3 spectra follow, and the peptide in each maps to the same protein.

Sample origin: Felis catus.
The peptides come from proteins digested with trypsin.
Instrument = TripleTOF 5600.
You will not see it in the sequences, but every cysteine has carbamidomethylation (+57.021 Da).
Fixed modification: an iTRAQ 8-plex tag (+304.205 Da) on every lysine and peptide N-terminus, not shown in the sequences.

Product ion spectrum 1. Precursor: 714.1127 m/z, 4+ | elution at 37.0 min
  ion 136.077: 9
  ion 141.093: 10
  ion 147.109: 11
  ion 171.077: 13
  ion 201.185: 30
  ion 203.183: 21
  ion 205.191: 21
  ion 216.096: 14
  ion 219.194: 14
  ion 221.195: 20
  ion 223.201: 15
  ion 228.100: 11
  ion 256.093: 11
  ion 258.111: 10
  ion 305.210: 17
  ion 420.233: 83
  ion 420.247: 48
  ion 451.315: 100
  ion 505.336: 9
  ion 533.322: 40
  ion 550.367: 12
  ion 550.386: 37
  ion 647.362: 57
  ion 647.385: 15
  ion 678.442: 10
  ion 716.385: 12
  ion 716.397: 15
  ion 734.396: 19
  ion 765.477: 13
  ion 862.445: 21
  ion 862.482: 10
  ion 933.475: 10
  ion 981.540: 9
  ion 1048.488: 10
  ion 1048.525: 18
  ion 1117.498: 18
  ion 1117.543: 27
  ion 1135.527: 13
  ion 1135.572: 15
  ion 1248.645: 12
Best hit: DLNSQADSLMTSSAFDTSQVK, probability 99%
Peak identities:
internal SQ 216.096
whole tag 305.210
b_1 420.233
y_1 451.315
a_2 505.336
b_2 533.322
y_2 550.386
b_3 647.362
y_3 678.442
b_4-18 716.385
b_4 734.396
y_4 765.477
b_5 862.445
y_6 981.540
b_7 1048.525
b_8-18 1117.543
b_8 1135.572
b_9 1248.645

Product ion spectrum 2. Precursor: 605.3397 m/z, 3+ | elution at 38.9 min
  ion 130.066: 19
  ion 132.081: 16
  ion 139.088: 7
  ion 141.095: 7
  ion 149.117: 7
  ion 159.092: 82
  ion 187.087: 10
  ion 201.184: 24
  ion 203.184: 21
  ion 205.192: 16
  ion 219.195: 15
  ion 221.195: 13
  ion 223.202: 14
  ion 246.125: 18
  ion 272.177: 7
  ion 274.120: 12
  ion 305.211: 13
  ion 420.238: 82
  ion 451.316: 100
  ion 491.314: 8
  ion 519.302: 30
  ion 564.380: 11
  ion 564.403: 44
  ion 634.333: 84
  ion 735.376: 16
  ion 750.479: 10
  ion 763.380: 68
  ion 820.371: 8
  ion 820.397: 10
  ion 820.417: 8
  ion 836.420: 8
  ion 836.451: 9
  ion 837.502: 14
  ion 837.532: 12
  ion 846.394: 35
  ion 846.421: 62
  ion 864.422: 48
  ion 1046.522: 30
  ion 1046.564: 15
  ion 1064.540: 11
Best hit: DVDETISWIK, probability 99%
Peak identities:
W immonium 159.092
internal SW-28 246.125
internal SW 274.120
whole tag 305.211
b_1 420.238
y_1 451.316
a_2 491.314
b_2 519.302
y_2 564.403
b_3 634.333
a_4 735.376
y_3 750.479
b_4 763.380
y_4 837.502
b_5-18 846.421
b_5 864.422
b_7-18 1046.522
b_7 1064.540

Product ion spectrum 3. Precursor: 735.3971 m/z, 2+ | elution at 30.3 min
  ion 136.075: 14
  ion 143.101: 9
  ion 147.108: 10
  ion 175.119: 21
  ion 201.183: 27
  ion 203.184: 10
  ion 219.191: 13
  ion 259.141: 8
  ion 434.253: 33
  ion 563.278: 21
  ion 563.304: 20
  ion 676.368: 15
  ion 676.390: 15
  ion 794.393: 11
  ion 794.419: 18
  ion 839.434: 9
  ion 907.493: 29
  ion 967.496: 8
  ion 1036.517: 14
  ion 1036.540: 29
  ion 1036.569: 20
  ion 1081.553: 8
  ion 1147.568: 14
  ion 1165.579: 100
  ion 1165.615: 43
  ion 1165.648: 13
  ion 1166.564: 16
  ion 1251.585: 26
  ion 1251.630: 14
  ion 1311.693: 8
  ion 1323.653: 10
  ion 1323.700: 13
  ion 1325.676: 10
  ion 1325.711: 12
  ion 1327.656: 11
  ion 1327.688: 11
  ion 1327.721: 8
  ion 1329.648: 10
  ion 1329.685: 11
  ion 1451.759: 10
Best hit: EELYQNLTR, probability 99%
Peak identities:
Y immonium 136.075
y_1 175.119
y_2-17 259.141
b_1 434.253
b_2 563.304
b_3 676.390
y_6 794.419
b_4 839.434
y_7 907.493
b_5 967.496
y_8 1036.540
b_6 1081.553

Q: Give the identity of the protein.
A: Spectrin alpha, non-erythrocytic 1 (SPTAN1, A0ABI8AFI9).